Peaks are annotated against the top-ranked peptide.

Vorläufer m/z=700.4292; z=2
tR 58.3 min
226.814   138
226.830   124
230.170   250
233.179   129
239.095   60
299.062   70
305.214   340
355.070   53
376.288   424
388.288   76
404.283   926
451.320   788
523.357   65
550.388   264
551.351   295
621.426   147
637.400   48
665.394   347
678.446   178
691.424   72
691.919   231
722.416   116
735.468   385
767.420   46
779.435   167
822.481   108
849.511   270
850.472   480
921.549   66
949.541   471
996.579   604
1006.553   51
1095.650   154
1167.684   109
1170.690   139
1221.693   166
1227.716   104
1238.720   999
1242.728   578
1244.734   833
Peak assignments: 451.320 = y1 +K[TMTpro], 550.388 = y2 +V, 621.426 = y3 +A, 678.446 = y4 +G, 735.468 = y5 +G, 849.511 = y6 +N, 996.579 = y7 +F, 404.283 = b1 +[TMTpro]-V, 551.351 = b2 +F, 665.394 = b3 +N, 722.416 = b4 +G, 779.435 = b5 +G, 850.472 = b6 +A, 949.541 = b7 +V, 376.288 = a1, 523.357 = a2, 637.400 = a3, 822.481 = a6, 921.549 = a7, 691.424 = precursor-H2O^2, 691.919 = precursor-NH3^2, 305.214 = intact tag
Match: [TMTpro]-VFNGGAVK[TMTpro] [firm]
Modifications: a TMTpro tag on the N-terminus and a TMTpro tag on K8
Chemical formula: C52[13C]14H108N12[15N]4O16
Error: -3.0 ppm
Bond coverage: 7 of 7
Observed mass: 1398.844 Da
Residues whose order the peaks leave open: none

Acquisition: Proteins were subjected to digestion with trypsin. The spectra were recorded on Orbitrap Fusion Lumos.